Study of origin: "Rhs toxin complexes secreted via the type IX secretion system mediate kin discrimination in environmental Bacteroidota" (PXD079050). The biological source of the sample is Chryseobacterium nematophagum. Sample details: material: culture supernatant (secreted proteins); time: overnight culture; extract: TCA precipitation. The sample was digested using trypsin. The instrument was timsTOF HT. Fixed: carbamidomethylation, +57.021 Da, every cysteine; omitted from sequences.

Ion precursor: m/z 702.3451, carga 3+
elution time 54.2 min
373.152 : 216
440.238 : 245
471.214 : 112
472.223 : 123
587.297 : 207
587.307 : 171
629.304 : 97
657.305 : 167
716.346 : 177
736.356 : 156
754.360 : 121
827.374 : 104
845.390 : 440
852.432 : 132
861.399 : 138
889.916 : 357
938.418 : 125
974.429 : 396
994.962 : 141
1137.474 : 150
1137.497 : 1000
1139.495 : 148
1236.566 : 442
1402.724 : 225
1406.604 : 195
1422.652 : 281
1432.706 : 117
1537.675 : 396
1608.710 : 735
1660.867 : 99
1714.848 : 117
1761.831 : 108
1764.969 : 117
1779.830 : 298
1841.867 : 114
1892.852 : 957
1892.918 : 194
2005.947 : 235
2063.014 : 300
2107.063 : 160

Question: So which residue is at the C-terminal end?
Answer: Arginine (R).

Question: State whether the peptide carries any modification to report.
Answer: No.

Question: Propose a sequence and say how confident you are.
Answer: VLNGLADWVYEEEFGHAR (firm, 99%)

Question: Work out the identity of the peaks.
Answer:
* 373.152 = internal ADW
* 440.238 = y4
* 472.223 = internal ADWV
* 587.307 = y5
* 716.346 = y6
* 827.374 = y7-H2O
* 845.390 = y7
* 852.432 = b8-NH3
* 861.399 = y14++
* 889.916 = y15++
* 938.418 = y16-NH3++
* 974.429 = y8
* 994.962 = y17-NH3++
* 1137.497 = y9
* 1236.566 = y10
* 1422.652 = y11
* 1537.675 = y12
* 1608.710 = y13
* 1841.867 = b16-H2O
* 1892.852 = y16
* 2005.947 = y17

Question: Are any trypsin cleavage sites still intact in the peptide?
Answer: No site was missed.

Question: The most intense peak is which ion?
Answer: The ion at m/z 1137.497 is y9, corresponding to the last 9 residues (YEEEFGHAR), charge 1+.

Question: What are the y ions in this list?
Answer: y4, y5, y6, y7, y8, y9, y10, y11, y12, y13, y14, y15, y16 and y17.